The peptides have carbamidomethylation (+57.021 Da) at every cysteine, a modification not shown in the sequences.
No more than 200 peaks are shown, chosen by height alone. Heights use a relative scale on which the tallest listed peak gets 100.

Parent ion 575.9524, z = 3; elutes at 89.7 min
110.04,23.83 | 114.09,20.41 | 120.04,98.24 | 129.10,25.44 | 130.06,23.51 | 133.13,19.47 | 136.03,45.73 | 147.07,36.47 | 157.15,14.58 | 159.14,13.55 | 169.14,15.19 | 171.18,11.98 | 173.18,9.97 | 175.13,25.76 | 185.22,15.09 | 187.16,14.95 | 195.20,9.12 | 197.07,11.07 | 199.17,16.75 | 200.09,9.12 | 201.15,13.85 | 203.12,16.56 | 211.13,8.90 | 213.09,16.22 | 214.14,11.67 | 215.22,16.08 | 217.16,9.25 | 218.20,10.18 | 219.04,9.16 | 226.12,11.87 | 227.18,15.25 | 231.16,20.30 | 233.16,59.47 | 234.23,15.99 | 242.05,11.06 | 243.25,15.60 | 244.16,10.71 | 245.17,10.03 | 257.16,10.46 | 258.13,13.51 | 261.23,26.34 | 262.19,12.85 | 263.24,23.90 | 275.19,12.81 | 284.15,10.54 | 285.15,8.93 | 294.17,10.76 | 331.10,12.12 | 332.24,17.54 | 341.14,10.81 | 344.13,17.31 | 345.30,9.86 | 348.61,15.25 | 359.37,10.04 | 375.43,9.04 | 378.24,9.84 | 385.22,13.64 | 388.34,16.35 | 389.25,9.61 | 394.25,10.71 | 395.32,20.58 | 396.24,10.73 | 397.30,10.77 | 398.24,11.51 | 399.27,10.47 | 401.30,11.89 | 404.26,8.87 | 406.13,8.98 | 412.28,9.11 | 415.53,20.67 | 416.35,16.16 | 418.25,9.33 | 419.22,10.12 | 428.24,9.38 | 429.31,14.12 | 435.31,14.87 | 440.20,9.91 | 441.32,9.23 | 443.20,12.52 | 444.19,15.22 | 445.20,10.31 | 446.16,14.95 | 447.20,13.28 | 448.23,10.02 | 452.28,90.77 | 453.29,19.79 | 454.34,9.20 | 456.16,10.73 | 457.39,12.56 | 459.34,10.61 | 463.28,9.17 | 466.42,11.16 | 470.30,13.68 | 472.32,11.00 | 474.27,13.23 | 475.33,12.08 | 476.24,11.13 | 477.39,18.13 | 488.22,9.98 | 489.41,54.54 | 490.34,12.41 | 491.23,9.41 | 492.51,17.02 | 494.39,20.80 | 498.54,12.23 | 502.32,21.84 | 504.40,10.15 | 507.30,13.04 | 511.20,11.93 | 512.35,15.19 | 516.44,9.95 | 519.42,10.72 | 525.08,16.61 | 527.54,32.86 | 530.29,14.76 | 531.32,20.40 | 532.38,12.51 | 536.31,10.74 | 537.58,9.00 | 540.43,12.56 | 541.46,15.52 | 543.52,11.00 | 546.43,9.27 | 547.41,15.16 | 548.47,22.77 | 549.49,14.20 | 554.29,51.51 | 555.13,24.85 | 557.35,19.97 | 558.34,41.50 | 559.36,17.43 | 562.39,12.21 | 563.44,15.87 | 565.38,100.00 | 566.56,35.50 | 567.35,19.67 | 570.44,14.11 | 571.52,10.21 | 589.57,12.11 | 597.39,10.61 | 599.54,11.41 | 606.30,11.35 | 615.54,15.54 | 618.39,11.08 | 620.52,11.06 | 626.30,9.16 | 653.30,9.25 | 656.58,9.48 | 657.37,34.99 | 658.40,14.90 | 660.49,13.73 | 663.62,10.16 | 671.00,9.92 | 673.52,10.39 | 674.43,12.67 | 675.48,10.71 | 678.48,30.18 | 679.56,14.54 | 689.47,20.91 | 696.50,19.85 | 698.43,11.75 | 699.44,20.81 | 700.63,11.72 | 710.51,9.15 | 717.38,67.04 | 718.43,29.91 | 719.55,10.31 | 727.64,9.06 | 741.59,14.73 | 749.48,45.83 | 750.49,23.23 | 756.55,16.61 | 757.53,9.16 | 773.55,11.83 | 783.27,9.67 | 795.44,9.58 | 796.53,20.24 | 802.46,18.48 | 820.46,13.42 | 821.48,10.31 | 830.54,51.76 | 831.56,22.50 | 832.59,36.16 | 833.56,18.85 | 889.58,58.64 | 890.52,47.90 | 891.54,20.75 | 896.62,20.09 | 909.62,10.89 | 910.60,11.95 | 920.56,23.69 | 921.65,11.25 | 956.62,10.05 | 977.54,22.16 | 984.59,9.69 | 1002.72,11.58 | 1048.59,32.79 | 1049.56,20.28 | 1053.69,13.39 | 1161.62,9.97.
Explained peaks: 175.13 y1+ +R, 395.32 y3+ +GY, 452.28 y4+ +G, 565.38 y5+ +L, 678.48 y6+ +L, 749.48 y7+ +A, 375.43 y7++, 896.62 y8+ +M[+15.9949], 554.29 b5+, 717.38 b6+ +Y, 830.54 b7+ +L, 977.54 b8+ +M[+15.9949], 489.41 b8++, 1048.59 b9+ +A, 1161.62 b10+ +L, 536.31 b5-H2O+, 657.37 b12-H2O++, 257.16 a2+, 120.04 Imm-F, 136.03 Imm-Y, 453.29 y4+ isotope, 555.13 b5+ isotope, 566.56 y5+ isotope, 679.56 y6+ isotope, 718.43 b6+ isotope, 750.49 y7+ isotope, 831.56 b7+ isotope, 1049.56 b9+ isotope
Best candidate: HFGPDYLM[+15.9949]ALLGGYR - very strong
Mods: oxidation on M8
Calculated monoisotopic mass: 1724.8345 Da
Share of listed intensity explained: 29%
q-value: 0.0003
Neutral mass: 1724.835 Da

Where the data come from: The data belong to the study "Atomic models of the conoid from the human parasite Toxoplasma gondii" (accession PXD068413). Taxonomy: Toxoplasma gondii. Proteins were cut into peptides with trypsin. Measured on Orbitrap Eclipse. Fragment m/z values are accurate only to about 0.5.